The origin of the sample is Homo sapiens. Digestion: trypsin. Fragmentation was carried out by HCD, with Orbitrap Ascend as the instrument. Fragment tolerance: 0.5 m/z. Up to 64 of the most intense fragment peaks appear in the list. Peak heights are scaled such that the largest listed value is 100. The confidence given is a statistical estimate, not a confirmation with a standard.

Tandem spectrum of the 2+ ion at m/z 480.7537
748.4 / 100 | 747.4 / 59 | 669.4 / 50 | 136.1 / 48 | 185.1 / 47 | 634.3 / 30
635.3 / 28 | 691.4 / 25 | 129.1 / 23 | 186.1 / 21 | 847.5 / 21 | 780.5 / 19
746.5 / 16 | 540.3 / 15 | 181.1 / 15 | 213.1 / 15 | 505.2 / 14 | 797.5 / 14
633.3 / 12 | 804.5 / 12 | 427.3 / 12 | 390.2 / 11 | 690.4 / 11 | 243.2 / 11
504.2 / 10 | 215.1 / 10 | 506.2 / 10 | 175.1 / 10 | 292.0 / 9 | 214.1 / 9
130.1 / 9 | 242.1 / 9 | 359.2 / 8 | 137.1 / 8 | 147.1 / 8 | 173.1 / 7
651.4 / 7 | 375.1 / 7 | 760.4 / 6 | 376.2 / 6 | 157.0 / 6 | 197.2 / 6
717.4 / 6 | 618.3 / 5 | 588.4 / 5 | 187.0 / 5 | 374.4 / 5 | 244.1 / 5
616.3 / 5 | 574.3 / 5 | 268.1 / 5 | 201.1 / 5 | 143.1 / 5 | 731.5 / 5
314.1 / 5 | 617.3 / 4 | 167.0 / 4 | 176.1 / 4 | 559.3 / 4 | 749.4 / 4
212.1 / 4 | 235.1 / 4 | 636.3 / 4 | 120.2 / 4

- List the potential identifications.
  YQELLER[Label:13C(6)15N(4)]
Estimated confidence: confident

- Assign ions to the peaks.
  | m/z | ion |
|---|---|
| 185.1 | y1 |
| 314.1 | y2 |
| 427.3 | y3 |
| 540.3 | y4 |
| 669.4 | y5 |
| 797.5 | y6 |
| 292.0 | b2 |
| 167.0 | y1-H2O |
| 651.4 | y5-H2O |
| 748.4 | a6 |

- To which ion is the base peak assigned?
  m/z 748.4 is due to a6, that is, the first 6 residues (YQELLE), charge 1+, minus CO.